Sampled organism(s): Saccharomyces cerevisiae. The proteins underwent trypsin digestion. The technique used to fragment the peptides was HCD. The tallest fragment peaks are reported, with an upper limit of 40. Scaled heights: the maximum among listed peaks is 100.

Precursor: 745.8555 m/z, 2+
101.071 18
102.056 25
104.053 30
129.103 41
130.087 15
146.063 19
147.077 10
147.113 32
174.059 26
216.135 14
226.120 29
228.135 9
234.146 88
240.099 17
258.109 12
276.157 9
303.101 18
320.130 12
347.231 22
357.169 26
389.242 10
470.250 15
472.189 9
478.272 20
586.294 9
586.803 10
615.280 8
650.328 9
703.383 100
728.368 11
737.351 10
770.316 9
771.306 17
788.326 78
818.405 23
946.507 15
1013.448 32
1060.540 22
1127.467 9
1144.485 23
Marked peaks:
- Imm-Q, 101.071
- Imm-E, 102.056
- Imm-M, 104.053
- y1-H2O, 129.103
- y1-NH3, 130.087
- a1, 146.063
- y1, 147.113
- b1, 174.059
- y2-H2O, 216.135
- PQ internal, 226.120
- y2, 234.146
- EQ-H2O internal, 240.099
- EQ internal, 258.109
- b2, 303.101
- y3, 347.231
- DPQM internal, 472.189
- y4, 478.272
- y10-NH3²⁺, 586.294
- y11-H2O²⁺, 650.328
- y6, 703.383
- precursor-NH3²⁺, 737.351
- b6-H2O, 770.316
- b6-NH3, 771.306
- b6, 788.326
- y7, 818.405
- y8, 946.507
- b8, 1013.448
- y9, 1060.540
- b9-NH3, 1127.467
- b9, 1144.485
Rank 1: (+42.01)-MEQNKDPQMISK (confidence 99%)
Molecular formula: C61H103N17O22S2
Calculated mass: 1489.6905 Da
Error: +4.0 ppm
Share of listed intensity explained: 87%
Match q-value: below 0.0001
Source protein: COX assembly mitochondrial protein (CMC1, P36064)
Protein's organism: Saccharomyces cerevisiae
Observed mass: 1489.696 Da
Residues the ladder does not order: P7-Q8